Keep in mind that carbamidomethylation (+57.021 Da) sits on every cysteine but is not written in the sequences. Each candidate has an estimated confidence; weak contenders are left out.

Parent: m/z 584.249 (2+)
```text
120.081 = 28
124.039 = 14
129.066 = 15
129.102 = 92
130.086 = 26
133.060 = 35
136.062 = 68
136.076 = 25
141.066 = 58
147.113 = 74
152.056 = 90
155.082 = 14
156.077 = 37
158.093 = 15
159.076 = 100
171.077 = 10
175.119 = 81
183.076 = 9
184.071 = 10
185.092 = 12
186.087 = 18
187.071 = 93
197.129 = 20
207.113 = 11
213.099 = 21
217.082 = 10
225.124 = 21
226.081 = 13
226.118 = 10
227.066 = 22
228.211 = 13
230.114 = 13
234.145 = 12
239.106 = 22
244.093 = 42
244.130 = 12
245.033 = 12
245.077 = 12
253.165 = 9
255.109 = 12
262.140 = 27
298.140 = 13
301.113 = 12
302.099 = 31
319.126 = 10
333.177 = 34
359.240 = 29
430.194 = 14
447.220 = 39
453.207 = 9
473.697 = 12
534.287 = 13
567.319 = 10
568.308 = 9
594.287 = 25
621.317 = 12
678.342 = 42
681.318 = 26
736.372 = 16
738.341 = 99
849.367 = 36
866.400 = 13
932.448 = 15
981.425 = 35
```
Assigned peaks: 120.081 (imm F), 129.102 (y1-H2O), 130.086 (y1-NH3), 147.113 (y1), 159.076 (a2), 187.071 (b2), 244.130 (y2-H2O), 262.140 (y2), 301.113 (internal-DQG), 302.099 (b3), 333.177 (y3), 430.194 (y4-NH3), 447.220 (y4), 594.287 (y5), 681.318 (y6), 738.341 (y7), 849.367 (y8-NH3), 866.400 (y8), 981.425 (y9)
Rank 1: GEDQGSFNADK (very strong, 99%)
Formula: C47H70N14O21; Calculated monoisotopic mass: 1166.4840 Da; Intensity explained: 46%; Bond coverage: 9 of 10; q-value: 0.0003; Protein match: Phosphatidylinositol 4,5-bisphosphate 3-kinase catalytic subunit gamma isoform (PIK3CG, P48736); Order not shown by the fragments: G1-E2

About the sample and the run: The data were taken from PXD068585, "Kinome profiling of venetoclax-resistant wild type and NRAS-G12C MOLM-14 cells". The origin of the sample is Homo sapiens. Recorded for this sample: strain: MOLM-14; material: cells; genotype: NRAS G12C; extract: multiplexed kinase inhibitor bead enrichment. Digestion of the proteins employed trypsin. Instrument: Q Exactive HF (fragmentation by HCD).